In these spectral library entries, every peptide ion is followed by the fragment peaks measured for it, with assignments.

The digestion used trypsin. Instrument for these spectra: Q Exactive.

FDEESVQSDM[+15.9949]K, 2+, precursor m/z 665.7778
(120.081 100) [imm F], (110.072 49), (129.103 47) [y1-H2O], (263.103 41) [b2], (235.108 25) [a2]
(810.367 20) [y7], (496.208 19) [y4], (294.148 18) [y2], (147.113 16) [y1], (102.056 15) [imm E]
(1018.518 15), (253.093 14), (136.062 14), (245.077 13) [int. DE], (746.369 13) [y7-CH4SO]
(217.097 13), (246.156 11), (258.145 11), (152.057 11), (130.087 10) [y1-NH3]
(101.072 10) [imm Q], (624.266 10) [y5], (129.066 10), (216.088 9), (272.070 9)
(104.053 9) [imm M], (735.363 8), (146.093 8), (875.410 8) [y8-CH4SO], (939.409 8) [y8]
(607.239 7) [y5-NH3], (259.093 7) [int. EE], (432.208 7) [y4-CH4SO], (392.145 6) [b3], (257.161 6)
(241.082 6) [int. EE-H2O], (328.114 6), (229.119 6), (1056.440 6), (957.373 6)
(275.172 6), (175.119 6), (560.268 6) [y5-CH4SO], (723.336 5) [y6], (230.150 4) [y2-CH4SO]
(136.076 3), (187.108 3) [int. SV], (1068.453 3) [y9], (185.092 3), (1005.456 3) [y9-CH4SO isotope]
(244.093 3), (409.174 3) [y3], (217.082 3) [int. ES], (371.139 3), (133.043 3)
(191.118 3), (252.134 3), (374.119 3) [int. DEE], (543.242 3), (345.176 3) [y3-CH4SO]
(110.070 3), (808.321 2), (181.109 2), (1004.453 2) [y9-CH4SO]
Estimated probability: 0.99

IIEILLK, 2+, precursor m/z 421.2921
(86.097 100) [imm L/I], (199.181 26) [a2], (210.025 12), (356.218 10) [b3], (243.134 9) [int. IE]
(204.776 8), (260.197 7) [y2], (120.081 7), (147.113 7) [y1], (615.409 7) [y5]
(227.176 6) [b2], (204.782 6), (175.119 5), (72.082 4), (84.081 4) [imm K-NH3]
(215.139 4) [int. IE-CO], (129.102 4) [y1-H2O], (728.492 4) [y6], (373.282 2) [y3], (70.066 2)
(304.329 2), (69.071 2), (80.652 2), (113.733 2), (130.086 2) [y1-NH3]
(100.746 2), (469.303 2) [b4], (486.365 2) [y4], (338.207 1) [b3-H2O], (136.076 1)
(110.072 1), (89.863 1), (202.192 1), (817.557 1), (72.789 1)
(723.583 1), (129.401 1), (593.979 1), (88.884 1), (142.780 1)
(80.782 1), (219.024 1), (600.654 1), (572.673 1), (250.751 1)
(71.476 1)
Estimated probability: 0.90
Also possible: LIELILK | 0.05

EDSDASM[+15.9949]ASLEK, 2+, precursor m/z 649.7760
(204.017 100), (227.067 55) [b2-H2O], (781.377 53) [y7], (129.103 44) [y1-H2O], (563.303 40)
(173.129 40), (429.125 36) [b4-H2O], (102.056 35) [a1], (147.113 35) [y1], (245.077 30) [b2]
(199.071 30), (314.098 25) [b3-H2O], (204.027 23), (852.413 23) [y8], (157.061 23)
(694.341 21) [y6], (204.032 21), (204.023 18), (304.343 17), (130.087 15) [y1-NH3]
(110.072 14), (203.067 14), (175.119 14), (204.011 13), (411.115 13)
(365.109 12), (217.082 12) [a2], (258.144 11) [y2-H2O], (276.155 11) [y2], (113.743 11)
(181.061 10), (227.103 10), (383.121 10), (251.150 9), (1054.474 9) [y10]
(133.043 8), (476.271 8) [y4], (1183.137 8), (129.066 8), (120.081 8)
(89.871 8), (96.185 7), (136.076 7), (228.098 7), (291.183 7)
(100.755 7), (620.336 7), (148.562 7), (447.409 7), (116.848 7)
(1316.520 7), (1183.210 7), (835.400 7), (112.051 7), (375.134 7)
(272.087 7), (175.911 7), (1018.271 7), (521.090 7), (1012.714 6)
(91.338 6), (1034.410 6), (226.300 6), (628.388 6)
Estimated probability: 0.99

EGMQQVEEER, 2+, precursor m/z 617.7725
(272.172 100), (104.053 55) [imm M], (562.247 39) [y4], (661.315 31) [y5], (175.119 30) [y1]
(789.375 29) [y6], (304.161 29) [y2], (300.101 28) [b3-H2O], (101.071 26) [imm Q], (187.071 25) [b2]
(204.766 24), (433.204 22) [y3], (204.773 21), (86.097 19), (772.346 18) [y6-NH3]
(129.102 15), (110.072 14), (243.134 13), (240.098 12), (257.125 12) [int. QQ]
(102.055 10) [a1], (229.118 7) [int. VE], (317.128 7) [int. GMQ], (917.428 7) [y7], (900.405 7) [y7-NH3]
(115.087 7), (260.106 6) [int. MQ], (224.103 6), (544.237 6) [y4-H2O], (204.777 6)
(100.751 5), (113.740 5), (428.160 5) [b4-H2O], (226.119 5), (147.113 5)
(120.081 5), (201.123 4) [int. VE-CO], (259.092 4) [int. EE], (143.118 4), (129.409 4)
(204.761 4), (335.138 4), (210.026 4), (113.071 4), (219.279 4)
(594.244 4), (124.243 4), (259.130 3), (915.903 3), (230.114 3)
(113.737 3), (185.092 3), (1265.511 3), (141.066 3), (371.137 3)
(257.253 3), (116.071 3), (667.742 3), (321.954 3), (260.581 3)
(89.406 3), (929.589 3), (1211.948 3), (108.923 3)
Estimated probability: 0.99